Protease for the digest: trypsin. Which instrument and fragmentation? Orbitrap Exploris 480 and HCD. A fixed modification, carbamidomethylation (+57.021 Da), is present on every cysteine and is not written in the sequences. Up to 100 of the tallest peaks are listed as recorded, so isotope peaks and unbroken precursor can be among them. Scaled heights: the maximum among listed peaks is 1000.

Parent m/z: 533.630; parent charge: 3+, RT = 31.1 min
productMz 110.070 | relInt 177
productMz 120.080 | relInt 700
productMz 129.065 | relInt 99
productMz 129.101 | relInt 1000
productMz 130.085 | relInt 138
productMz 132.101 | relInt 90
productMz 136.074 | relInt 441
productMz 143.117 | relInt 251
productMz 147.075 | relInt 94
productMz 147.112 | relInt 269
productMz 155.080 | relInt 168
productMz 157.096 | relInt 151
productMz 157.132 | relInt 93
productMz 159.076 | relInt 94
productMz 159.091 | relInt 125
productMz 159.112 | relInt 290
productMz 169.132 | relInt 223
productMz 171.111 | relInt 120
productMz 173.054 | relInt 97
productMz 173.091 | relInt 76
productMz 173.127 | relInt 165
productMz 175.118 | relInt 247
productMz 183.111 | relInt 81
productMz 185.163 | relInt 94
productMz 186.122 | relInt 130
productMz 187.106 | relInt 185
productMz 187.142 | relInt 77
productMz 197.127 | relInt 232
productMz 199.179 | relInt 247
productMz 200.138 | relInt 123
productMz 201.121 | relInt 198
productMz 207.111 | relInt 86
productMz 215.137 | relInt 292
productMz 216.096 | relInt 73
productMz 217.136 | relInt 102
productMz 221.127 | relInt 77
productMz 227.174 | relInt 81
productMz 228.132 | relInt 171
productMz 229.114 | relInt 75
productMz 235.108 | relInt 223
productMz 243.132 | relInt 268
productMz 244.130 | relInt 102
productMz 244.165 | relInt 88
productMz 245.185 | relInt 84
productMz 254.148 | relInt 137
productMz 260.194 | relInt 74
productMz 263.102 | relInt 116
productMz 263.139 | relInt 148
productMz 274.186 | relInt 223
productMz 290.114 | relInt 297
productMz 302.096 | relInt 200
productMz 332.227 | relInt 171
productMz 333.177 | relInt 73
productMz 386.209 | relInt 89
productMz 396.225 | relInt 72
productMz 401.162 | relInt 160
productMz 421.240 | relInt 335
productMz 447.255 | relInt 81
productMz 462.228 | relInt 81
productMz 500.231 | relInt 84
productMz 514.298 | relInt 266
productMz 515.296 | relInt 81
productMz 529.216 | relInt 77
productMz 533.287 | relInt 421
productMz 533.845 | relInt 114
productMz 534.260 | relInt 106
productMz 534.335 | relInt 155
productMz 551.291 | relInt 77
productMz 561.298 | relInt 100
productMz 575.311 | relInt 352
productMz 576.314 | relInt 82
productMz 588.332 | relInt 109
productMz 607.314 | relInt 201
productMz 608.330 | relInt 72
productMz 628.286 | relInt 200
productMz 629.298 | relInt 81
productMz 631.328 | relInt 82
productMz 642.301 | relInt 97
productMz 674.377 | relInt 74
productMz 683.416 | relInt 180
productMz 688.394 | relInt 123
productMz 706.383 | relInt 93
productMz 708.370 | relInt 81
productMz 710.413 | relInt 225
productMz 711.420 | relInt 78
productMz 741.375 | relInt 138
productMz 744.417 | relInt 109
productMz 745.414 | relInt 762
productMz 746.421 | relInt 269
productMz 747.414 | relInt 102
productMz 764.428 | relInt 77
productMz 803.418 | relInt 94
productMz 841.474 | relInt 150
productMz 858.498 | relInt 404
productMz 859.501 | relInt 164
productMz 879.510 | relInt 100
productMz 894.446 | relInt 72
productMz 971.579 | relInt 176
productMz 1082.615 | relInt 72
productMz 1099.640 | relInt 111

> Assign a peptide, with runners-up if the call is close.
{"VGDEVQIIGLGADGKK": "99%"}

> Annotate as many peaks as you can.
129.101,a2
130.085,y1-NH3
147.112,y1
157.096,b2
228.132,internal GLG
244.130,a3
302.096,internal GDE
332.227,y3
401.162,b4
421.240,y9-NH3^2
447.255,y4
500.231,b5
575.311,y6
576.314,y6 iso1
628.286,b6
688.394,y7
741.375,b7
745.414,y8
746.421,y8 iso1
841.474,y9-NH3
858.498,y9
859.501,y9 iso1
894.446,b9-NH3
971.579,y10
1082.615,y11-NH3
1099.640,y11

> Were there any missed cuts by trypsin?
1, located after K15.